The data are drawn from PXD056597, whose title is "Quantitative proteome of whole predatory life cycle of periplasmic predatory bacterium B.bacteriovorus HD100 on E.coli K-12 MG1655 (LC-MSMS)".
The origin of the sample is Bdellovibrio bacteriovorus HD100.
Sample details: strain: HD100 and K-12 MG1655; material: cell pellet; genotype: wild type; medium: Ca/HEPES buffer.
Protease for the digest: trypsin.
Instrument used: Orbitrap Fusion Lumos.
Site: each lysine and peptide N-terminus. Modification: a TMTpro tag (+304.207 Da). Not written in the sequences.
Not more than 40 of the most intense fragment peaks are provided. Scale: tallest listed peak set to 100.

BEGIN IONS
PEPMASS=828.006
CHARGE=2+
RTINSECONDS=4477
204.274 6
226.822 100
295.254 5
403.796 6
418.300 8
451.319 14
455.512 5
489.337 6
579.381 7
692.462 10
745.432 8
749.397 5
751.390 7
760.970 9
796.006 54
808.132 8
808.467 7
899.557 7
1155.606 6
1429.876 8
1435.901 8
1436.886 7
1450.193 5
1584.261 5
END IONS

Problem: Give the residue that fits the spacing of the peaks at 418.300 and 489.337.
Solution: Spacing 71.037 -> alanine (A), residue mass 71.037.

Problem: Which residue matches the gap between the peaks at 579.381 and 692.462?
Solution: The peaks are 113.081 apart, matching leucine or isoleucine (L/I) with residue mass 113.084.

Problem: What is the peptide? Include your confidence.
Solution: LADM[Oxidation]LVLQK
P(correct): 99%

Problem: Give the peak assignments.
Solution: 451.319 [y1], 579.381 [y2], 692.462 [y3], 418.300 [b1], 489.337 [b2], 751.390 [b4], 899.557 [b6-CH4SO], 796.006 [p-CH4SO(2+)]